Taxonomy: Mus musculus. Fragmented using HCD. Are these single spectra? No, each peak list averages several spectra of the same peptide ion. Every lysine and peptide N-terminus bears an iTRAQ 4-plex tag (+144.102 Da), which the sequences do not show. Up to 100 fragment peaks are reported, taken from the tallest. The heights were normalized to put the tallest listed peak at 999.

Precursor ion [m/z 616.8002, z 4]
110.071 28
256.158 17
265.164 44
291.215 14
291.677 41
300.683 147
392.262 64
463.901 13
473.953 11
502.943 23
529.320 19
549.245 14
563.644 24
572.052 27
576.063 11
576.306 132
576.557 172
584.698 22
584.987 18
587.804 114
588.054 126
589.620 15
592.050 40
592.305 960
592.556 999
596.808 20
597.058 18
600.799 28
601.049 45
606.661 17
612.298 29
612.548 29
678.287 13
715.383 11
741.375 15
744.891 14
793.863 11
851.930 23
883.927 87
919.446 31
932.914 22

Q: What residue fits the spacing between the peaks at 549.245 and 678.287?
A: For a gap of 129.042, the match is glutamate (E), with residue mass 129.043.

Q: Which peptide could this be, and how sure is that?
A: AM[Oxidation]ADEVT[Phospho]EKQVYDAHTK
Confidence: 0.90
Next best: AM[Oxidation]ADEVTEKQVY[Phospho]DAHTK [0.05]
The fragments leave the site open.

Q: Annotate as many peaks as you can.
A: 110.071 Imm-H; 256.158 y3-H2O++; 265.164 y3++; 291.215 y1; 291.677 y4-H2O++; 300.683 y4++; 392.262 y2; 502.943 y10+++; 529.320 y3; 549.245 b4; 592.305 prec-H3PO4++++; 592.556 prec-H3PO4++++ iso1; 600.799 prec-CH4SO++++; 601.049 prec-CH4SO++++ iso1; 612.298 prec-H2O++++; 612.548 prec-NH3++++; 678.287 b5; 715.383 y5; 793.863 b11++; 883.927 b13-H3PO4++; 919.446 b14-H3PO4++; 932.914 b13++

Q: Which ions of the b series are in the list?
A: b4, b5, b11 and b13.

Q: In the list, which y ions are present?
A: y1, y2, y3, y4, y5 and y10.

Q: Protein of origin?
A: Caveolin-1 (Cav1, P49817), residues 31 to 47.